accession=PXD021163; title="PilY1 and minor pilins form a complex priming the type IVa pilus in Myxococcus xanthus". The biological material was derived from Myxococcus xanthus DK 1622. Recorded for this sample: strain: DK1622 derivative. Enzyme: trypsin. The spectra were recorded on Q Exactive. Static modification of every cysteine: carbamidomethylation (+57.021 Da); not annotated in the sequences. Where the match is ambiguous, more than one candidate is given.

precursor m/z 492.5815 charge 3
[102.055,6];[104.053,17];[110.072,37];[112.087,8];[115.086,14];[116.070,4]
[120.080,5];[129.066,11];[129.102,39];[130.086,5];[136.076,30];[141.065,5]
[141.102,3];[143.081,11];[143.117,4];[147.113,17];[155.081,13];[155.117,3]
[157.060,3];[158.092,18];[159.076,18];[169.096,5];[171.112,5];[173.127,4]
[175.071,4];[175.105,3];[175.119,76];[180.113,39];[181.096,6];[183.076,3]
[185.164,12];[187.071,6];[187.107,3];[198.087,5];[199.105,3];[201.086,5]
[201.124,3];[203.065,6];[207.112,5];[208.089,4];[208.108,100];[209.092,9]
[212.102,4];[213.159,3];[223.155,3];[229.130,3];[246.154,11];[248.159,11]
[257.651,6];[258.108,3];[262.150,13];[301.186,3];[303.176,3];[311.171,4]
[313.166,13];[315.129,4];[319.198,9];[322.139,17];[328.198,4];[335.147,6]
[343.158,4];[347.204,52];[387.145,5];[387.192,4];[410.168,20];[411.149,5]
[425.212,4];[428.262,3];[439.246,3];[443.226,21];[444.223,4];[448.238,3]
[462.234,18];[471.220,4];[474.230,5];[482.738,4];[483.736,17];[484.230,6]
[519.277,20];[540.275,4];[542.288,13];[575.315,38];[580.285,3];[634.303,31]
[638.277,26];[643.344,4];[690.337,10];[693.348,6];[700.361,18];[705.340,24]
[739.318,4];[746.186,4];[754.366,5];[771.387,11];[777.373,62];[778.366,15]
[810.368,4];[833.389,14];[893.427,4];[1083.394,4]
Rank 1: KAQDVTGAADAEATK (99%)
Calculated mass: 1474.7264 Da | Precursor error: -2.5 ppm | Bonds covered: 12 of 14 | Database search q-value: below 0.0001 | Protein match: Protein HflC (hflC, Q1D7J8) | Position in protein: 249-263 | Observed mass: 1474.723 Da
Fragment annotation: imm(E) at 102.06, y2-NH3^2 at 116.07, y1-H2O at 129.10, y1-NH3 at 130.09, y1 at 147.11, y2 at 248.16, y3-H2O at 301.19, b3-NH3 at 311.17, b6-H2O^2 at 313.17, y3 at 319.20, b3 at 328.20, b4-H2O at 425.21, b4 at 443.23, y4 at 448.24, y5 at 519.28, b5 at 542.29, y6 at 634.30, b6 at 643.34, b7 at 700.36, y7 at 705.34, b8-NH3 at 754.37, b8 at 771.39, y9 at 833.39